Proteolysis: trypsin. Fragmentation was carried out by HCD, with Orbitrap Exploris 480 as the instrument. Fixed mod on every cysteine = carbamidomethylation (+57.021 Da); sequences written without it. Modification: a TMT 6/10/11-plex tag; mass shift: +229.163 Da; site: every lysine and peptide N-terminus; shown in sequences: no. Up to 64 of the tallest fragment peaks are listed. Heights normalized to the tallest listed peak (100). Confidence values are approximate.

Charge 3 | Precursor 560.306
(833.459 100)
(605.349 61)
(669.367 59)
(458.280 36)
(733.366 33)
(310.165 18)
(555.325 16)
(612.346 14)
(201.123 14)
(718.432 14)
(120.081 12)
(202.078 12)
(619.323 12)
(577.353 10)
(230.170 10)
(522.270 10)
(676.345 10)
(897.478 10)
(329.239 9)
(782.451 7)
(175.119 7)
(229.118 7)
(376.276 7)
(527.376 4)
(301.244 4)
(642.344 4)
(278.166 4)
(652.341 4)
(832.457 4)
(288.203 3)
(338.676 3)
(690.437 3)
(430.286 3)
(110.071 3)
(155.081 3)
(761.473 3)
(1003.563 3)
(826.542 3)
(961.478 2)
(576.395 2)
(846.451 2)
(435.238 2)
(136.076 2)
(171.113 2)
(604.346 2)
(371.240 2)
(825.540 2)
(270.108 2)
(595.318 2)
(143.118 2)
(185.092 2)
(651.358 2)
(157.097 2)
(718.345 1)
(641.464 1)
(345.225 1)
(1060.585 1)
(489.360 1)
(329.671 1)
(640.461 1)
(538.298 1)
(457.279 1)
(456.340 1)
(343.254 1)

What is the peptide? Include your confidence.
* VEFIDIGGPSM(+15.99)LR	high

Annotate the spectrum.
175.12 [y_1] | 288.20 [y_2] | 435.24 [y_3] | 522.27 [y_4] | 619.32 [y_5] | 310.17 [y_5++] | 676.35 [y_6] | 338.68 [y_6++] | 733.37 [y_7] | 846.45 [y_8] | 961.48 [y_9] | 329.24 [b_1] | 458.28 [b_2] | 605.35 [b_3] | 718.43 [b_4] | 833.46 [b_5] | 1003.56 [b_7] | 1060.59 [b_8] | 371.24 [y_3-CH4SO] | 555.33 [y_5-CH4SO] | 278.17 [y_5-CH4SO++] | 612.35 [y_6-CH4SO] | 329.67 [y_6-H2O++] | 669.37 [y_7-CH4SO] | 782.45 [y_8-CH4SO] | 897.48 [y_9-CH4SO] | 301.24 [a_1] | 430.29 [a_2] | 577.35 [a_3] | 690.44 [a_4] | 143.12 [int IG-CO] | 155.08 [int GP] | 157.10 [int PS-CO] | 171.11 [int IG] | 185.09 [int PS] | 201.12 [int ID-CO] | 229.12 [int ID] | 120.08 [immonium F] | 230.17 [whole tag]